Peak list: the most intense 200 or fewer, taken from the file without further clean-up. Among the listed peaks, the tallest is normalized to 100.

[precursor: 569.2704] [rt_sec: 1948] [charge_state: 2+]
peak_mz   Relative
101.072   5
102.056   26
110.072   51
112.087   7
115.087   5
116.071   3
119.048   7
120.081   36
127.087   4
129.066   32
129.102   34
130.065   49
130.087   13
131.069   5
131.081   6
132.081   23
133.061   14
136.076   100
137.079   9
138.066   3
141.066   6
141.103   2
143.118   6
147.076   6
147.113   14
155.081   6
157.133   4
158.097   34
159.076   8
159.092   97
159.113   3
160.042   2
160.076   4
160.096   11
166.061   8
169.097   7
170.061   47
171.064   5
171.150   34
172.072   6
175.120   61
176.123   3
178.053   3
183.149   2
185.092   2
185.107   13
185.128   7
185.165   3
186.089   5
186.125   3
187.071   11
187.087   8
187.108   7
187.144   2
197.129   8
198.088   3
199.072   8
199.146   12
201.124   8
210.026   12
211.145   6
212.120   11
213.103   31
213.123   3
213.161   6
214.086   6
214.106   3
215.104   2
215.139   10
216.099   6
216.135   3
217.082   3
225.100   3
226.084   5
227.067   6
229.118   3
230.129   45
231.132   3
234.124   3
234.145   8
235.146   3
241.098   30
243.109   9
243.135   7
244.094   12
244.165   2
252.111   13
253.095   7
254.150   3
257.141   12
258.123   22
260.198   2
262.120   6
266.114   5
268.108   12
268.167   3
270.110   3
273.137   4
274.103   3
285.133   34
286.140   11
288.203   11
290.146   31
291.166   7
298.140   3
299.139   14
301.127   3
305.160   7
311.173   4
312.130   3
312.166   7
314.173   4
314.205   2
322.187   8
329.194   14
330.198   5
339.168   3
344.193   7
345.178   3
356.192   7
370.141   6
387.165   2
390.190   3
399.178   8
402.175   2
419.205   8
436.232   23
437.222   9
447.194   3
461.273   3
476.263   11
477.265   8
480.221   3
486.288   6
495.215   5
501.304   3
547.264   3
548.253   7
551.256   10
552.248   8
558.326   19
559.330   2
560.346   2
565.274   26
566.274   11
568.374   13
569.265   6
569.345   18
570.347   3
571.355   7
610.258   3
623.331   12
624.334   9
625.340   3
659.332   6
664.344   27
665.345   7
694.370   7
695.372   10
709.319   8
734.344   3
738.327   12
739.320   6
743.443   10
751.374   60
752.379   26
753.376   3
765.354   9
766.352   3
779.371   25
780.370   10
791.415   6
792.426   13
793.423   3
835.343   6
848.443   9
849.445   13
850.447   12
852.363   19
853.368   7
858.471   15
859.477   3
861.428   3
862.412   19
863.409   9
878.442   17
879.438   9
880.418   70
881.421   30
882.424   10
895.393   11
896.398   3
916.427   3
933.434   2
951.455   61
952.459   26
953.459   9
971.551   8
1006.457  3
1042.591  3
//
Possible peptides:
#1 WAESVENFR (prob. 99%)
PTMs: none
Molecular formula: C51H72N14O16
Mass error: +1.0 ppm
Protein match: Dynein axonemal heavy chain 17 (DNAH17, Q9UFH2)
Position in protein: 3338-3346
Protein's organism: Homo sapiens
Neutral mass: 1136.526 Da
Order not shown by the fragments: none
Identified fragments: immonium E at 102.056, immonium R-NH3 at 112.087, immonium F at 120.081, immonium W at 159.092, y1 at 175.120, y1 13C at 176.123, a2 at 230.129, a2 13C at 231.132, b2 at 258.123, y2-NH3 at 305.160, y2 at 322.187, b3 at 387.165, y3-NH3 at 419.205, y3 at 436.232, y4-H2O at 547.264, y4-NH3 at 548.253, y4 at 565.274, y4 13C at 566.274, y5 at 664.344, y5 13C at 665.345, y6-NH3 at 734.344, y6 at 751.374, y6 13C at 752.379, y6 13C2 at 753.376, y7-H2O at 862.412, y7-H2O 13C at 863.409, y7 at 880.418, y7 13C at 881.421, y7 13C2 at 882.424, y8 at 951.455, y8 13C at 952.459, y8 13C2 at 953.459

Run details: Organism of origin: Homo sapiens. Conditions of this sample: material: ejaculated spermatozoa. Digest: trypsin. The method of fragmentation was HCD.